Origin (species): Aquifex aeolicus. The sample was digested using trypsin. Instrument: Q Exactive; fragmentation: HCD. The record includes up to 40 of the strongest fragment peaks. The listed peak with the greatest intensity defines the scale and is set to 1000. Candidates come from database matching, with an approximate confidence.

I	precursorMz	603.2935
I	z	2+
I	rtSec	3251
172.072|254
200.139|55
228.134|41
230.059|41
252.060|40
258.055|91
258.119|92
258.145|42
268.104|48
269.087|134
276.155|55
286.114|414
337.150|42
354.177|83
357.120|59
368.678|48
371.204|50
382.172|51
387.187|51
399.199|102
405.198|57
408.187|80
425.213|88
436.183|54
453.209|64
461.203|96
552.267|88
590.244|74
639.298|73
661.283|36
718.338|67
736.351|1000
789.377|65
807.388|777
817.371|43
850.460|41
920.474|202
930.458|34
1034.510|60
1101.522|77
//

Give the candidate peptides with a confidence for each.
NGNIAPSFEEK [secure, 99%]

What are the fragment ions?
276.155: y2
405.198: y3
552.267: y4
639.298: y5
736.351: y6
368.678: y6++
807.388: y7
920.474: y8
1034.510: y9
172.072: b2
286.114: b3
399.199: b4
258.145: y2-H2O
387.187: y3-H2O
718.338: y6-H2O
789.377: y7-H2O
268.104: b3-H2O
269.087: b3-NH3
382.172: b4-NH3
453.209: b5-NH3
258.119: a3
371.204: a4
200.139: int. NI-CO
228.134: int. NI
461.203: int. PSFE
590.244: int. PSFEE

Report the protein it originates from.
Sulfide-quinone reductase (sqr, O67931), residues 395 to 405.

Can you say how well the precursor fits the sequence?
That is an error of 0.0 ppm, since the calculated m/z is 603.2935.

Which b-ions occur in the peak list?
b2, b3 and b4.

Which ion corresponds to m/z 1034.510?
Peak m/z 1034.510 -> y9: the last 9 residues (NIAPSFEEK), charge 1+.